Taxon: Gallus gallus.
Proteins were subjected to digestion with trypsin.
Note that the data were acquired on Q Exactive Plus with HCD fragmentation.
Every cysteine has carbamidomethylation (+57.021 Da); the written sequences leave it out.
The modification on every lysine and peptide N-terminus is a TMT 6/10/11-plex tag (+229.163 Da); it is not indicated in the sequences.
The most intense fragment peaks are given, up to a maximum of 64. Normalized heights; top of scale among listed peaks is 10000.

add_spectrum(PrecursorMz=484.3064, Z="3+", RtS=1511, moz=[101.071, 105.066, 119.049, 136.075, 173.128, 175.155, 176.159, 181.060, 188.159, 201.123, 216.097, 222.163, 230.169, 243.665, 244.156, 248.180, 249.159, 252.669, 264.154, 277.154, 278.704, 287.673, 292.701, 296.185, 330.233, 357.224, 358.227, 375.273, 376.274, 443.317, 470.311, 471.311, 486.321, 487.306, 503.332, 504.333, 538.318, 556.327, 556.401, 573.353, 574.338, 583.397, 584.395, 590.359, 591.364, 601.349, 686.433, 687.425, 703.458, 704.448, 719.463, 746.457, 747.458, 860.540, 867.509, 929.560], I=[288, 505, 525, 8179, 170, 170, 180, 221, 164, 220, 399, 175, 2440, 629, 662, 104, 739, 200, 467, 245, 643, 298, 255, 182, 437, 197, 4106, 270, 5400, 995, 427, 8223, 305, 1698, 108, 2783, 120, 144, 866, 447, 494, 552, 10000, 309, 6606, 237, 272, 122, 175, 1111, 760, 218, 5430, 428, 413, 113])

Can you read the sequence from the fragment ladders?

A neutral mass of 1449.897 Da follows from the precursor at m/z 484.3064 with charge 3+.

y ions: C-terminus first, starting mass water plus a proton (19.018):
y1 376.274: +357.256 = K(+229.16)
y2 504.333: +128.059 = Q
y3 591.364: +87.031 = S
y4 704.448: +113.084 = L/I
y5 867.509: +163.061 = Y
Between the last y ion and the whole peptide (MH+): 583.40 = unidentified residues

b ions, from the N-terminus, starting at a proton (1.007):
b1 358.227: +357.220 = Q with the terminal +229.16
b2 471.311: +113.084 = L/I
b3 584.395: +113.084 = L/I
b4 747.458: +163.063 = Y
b5 860.540: +113.082 = L/I
What remains between the final b ion and the whole peptide (MH+, less water)? 572.35 = unidentified residues

We match the spectrum to QLIYLSQK, calculated mass 1449.896 Da. The steps do not tell L from I, so the letters chosen there are not shown by the ladders.

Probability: 99%
Marked peaks:
* 376.274 = y1 +K
* 504.333 = y2 +Q
* 252.669 = y2++
* 591.364 = y3 +S
* 296.185 = y3++
* 704.448 = y4 +L
* 867.509 = y5 +Y
* 358.227 = b1 +Q
* 471.311 = b2 +L
* 584.395 = b3 +I
* 747.458 = b4 +Y
* 860.540 = b5 +L
* 486.321 = y2-H2O
* 487.306 = y2-NH3
* 244.156 = y2-NH3++
* 573.353 = y3-H2O
* 574.338 = y3-NH3
* 287.673 = y3-NH3++
* 686.433 = y4-H2O
* 687.425 = y4-NH3
* 929.560 = b6-H2O
* 330.233 = a1
* 443.317 = a2
* 556.401 = a3
* 719.463 = a4
* 173.128 = int. LS-CO
* 201.123 = int. LS
* 216.097 = int. SQ
* 249.159 = int. IY-CO
* 277.154 = int. IY
* 101.071 = immonium Q
* 136.075 = immonium Y
* 230.169 = cleaved tag